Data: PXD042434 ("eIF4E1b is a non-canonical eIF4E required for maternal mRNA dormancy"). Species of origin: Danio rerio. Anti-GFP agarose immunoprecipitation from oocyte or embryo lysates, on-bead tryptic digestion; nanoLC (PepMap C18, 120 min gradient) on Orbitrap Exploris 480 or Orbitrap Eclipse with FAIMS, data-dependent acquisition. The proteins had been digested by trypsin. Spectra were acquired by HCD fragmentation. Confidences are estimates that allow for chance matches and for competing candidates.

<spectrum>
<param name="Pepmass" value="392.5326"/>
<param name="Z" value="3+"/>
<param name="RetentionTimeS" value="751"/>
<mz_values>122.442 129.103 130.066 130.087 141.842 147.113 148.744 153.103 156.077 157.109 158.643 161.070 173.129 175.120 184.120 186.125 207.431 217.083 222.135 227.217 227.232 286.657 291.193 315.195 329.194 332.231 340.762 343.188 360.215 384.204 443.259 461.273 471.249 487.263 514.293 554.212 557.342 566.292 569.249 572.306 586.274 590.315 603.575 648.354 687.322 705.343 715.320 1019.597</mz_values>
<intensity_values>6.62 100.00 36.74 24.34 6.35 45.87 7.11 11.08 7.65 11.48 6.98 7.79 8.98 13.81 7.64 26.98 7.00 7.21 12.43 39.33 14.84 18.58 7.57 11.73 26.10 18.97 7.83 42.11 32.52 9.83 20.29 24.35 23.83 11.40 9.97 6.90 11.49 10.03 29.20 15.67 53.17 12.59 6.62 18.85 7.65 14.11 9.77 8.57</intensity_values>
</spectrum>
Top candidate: RWQDEEGKK (confidence 0.99)
Mods: none
Elemental formula: C50H78N16O17
Error: +2.5 ppm
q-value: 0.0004
Protein: Large ribosomal subunit protein uL3 (rpl3, Q6Q418)
Taxon: Danio rerio
Neutral mass: 1174.576 Da
Peaks accounted for: 129.10 -> y1-H2O; 586.27 -> b4; 147.11 -> y1; 343.19 -> b2; 569.25 -> b4-NH3; 186.13 -> internal-GK; 461.27 -> y4; 130.09 -> y1-NH3; 471.25 -> b3; 443.26 -> y4-H2O; 332.23 -> y3; 286.66 -> y5-H2O++; 572.31 -> y5-H2O; 705.34 -> y6; 590.32 -> y5; 222.14 -> y4-H2O++; 315.20 -> a2; 715.32 -> b5; 687.32 -> a5